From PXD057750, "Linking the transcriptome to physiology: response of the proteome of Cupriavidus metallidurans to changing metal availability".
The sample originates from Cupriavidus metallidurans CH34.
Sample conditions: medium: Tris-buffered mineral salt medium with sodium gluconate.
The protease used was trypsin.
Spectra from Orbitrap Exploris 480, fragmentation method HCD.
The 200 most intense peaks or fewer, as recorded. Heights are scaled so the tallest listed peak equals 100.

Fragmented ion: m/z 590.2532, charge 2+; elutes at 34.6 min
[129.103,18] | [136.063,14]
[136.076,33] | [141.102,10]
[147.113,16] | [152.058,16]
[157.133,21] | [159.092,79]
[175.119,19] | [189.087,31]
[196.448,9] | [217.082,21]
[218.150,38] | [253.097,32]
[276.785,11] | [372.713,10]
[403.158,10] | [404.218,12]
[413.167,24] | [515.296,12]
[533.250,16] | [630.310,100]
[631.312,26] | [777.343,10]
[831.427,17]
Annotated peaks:
| m/z | ion |
|---|---|
| 147.113 | y1+ |
| 218.150 | y2+ |
| 404.218 | y4+ |
| 533.250 | y5+ |
| 630.310 | y6+ |
| 777.343 | y7+ |
| 217.082 | b2+ |
| 403.158 | b3+ |
| 129.103 | y1-H2O+ |
| 189.087 | a2+ |
| 413.167 | int(PEAD) |
| 159.092 | W immonium |
| 631.312 | y6+ M+1 |
Matches:
1) SEWM[Oxidation]PEADAK, confident
PTMs: oxidation on M4
Chemical formula: C50H74N12O19S
Calculated mass: 1178.4914 Da
Protein: PepSY domain-containing protein (Rmet_5578, Q1LBN9)